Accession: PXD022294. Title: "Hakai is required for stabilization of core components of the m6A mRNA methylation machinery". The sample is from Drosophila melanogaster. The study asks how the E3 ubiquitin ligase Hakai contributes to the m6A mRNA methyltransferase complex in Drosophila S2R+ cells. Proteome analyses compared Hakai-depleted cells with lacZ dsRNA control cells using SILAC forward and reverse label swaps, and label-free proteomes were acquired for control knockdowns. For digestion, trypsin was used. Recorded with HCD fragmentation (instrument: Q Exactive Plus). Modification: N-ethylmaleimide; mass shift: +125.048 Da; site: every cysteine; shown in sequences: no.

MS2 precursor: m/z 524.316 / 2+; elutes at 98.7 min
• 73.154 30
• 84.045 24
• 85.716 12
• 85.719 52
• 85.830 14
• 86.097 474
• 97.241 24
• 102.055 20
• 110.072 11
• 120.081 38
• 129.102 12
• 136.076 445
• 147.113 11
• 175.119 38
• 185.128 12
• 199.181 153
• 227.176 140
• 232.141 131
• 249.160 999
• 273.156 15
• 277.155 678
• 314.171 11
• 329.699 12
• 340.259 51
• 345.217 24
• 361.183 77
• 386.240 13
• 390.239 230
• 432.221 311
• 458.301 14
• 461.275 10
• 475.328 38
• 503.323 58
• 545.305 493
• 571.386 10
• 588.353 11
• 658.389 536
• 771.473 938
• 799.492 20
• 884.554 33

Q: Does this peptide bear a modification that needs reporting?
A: None to report.

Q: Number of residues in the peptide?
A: Residues: 9.

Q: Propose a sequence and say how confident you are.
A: YIILLAEGR
Probability: 0.99
Not ruled out: none

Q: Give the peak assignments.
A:
m/z 84.05: immonium E-H2O
m/z 86.10: immonium L/I
m/z 102.06: immonium E
m/z 136.08: immonium Y
m/z 175.12: y1+
m/z 185.13: int. LA
m/z 199.18: int. II-CO
m/z 227.18: int. II
m/z 232.14: y2+
m/z 249.16: a2+
m/z 273.16: y5++
m/z 277.16: b2+
m/z 314.17: int. LAE
m/z 329.70: y6++
m/z 340.26: int. IIL
m/z 361.18: y3+
m/z 386.24: y7++
m/z 390.24: b3+
m/z 432.22: y4+
m/z 475.33: a4+
m/z 503.32: b4+
m/z 545.31: y5+
m/z 658.39: y6+
m/z 771.47: y7+
m/z 884.55: y8+